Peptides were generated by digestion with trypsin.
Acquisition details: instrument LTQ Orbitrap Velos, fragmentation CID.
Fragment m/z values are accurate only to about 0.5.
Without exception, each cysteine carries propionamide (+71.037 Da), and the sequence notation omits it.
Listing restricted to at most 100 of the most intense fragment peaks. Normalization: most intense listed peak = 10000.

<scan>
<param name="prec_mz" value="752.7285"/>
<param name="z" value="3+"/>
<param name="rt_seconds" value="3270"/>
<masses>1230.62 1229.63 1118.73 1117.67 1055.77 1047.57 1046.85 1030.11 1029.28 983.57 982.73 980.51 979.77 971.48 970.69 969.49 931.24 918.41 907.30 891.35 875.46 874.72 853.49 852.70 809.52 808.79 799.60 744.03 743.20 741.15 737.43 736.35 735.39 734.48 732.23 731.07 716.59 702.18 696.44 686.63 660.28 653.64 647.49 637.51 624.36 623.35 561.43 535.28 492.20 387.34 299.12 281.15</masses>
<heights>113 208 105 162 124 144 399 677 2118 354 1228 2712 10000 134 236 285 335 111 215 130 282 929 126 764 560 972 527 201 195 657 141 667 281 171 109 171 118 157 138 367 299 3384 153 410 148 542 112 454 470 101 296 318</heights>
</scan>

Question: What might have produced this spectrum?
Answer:
1. QAVPLMITERPLVGTDMEQK	0.99

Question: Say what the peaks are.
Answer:
b3-H2O 281.15
b3 299.12
y4 535.28
b6-NH3 623.35
b6-NH3 M+1 624.36
y11 2+ 637.51
y17 3+ 653.64
y18 3+ 686.63
b7-H2O 735.39
b7-NH3 736.35
b7-NH3 M+1 737.43
y14 2+ 808.79
b16-H2O 2+ 852.70
y15 2+ 874.72
y8 907.30
y16 2+ 931.24
y17 2+ 979.77
b18-H2O 2+ 982.73
y18 2+ 1029.28

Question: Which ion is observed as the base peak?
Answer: Identity of m/z 979.77: y17 2+ - the last 17 residues (PLMITERPLVGTDMEQK), charge 2+.

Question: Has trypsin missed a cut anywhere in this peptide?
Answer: Zero.

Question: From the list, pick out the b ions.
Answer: b3.

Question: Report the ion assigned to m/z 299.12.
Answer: The annotation at m/z 299.12 is b3, which stands for the first 3 residues (QAV), charge 1+.